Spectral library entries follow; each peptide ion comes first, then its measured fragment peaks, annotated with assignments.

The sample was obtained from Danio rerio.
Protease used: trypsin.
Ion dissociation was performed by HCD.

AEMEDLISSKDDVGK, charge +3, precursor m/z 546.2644
• 1305.66=4 "y12"
• 1176.61=12 "y11"
• 1134.50=4
• 1061.59=7 "y10"
• 948.50=30 "y9"
• 930.50=3 "y9-H2O"
• 875.47=5
• 874.41=4
• 835.42=80 "y8"
• 817.41=6 "y8-H2O"
• 760.45=4
• 748.38=17 "y7"
• 745.37=7
• 718.85=10 "y13++"
• 707.32=3
• 689.32=3
• 661.35=7 "y6"
• 653.33=9 "y12++"
• 647.36=13
• 646.36=6
• 644.32=5 "y6-NH3"
• 632.29=11
• 604.29=3
• 588.81=9 "y11++"
• 533.26=9 "y5"
• 533.22=7
• 531.30=7 "y10++"
• 518.31=11
• 517.31=10
• 489.20=12 "int(MEDL)"
• 487.15=6
• 474.75=8 "y9++"
• 461.21=11
• 418.71=4
• 418.23=3 "y4"
• 418.21=4
• 376.12=48 "int(MED)"
• 372.12=3
• 358.16=14 "int(EDL)"
• 340.15=3 "int(EDL-H2O)"
• 314.10=3
• 303.20=16 "y3"
• 261.09=19 "int(EM)"
• 246.16=4
• 245.08=19 "int(ED)"
• 243.08=4 "int(EM-H2O)"
• 233.10=21 "int(EM-CO)"
• 229.12=8 "int(DL)"
• 227.22=7
• 227.07=4 "int(ED-H2O)"
• 217.08=3 "int(ED-CO)"
• 215.09=4
• 204.13=23 "y2"
• 201.12=13 "int(IS)"
• 201.09=56 "b2"
• 199.18=5
• 199.07=3
• 188.07=7
• 186.12=4 "y2-H2O"
• 185.09=4
• 175.12=4
• 173.09=100 "a2"
• 167.08=13
• 155.08=27
Estimated confidence: 0.99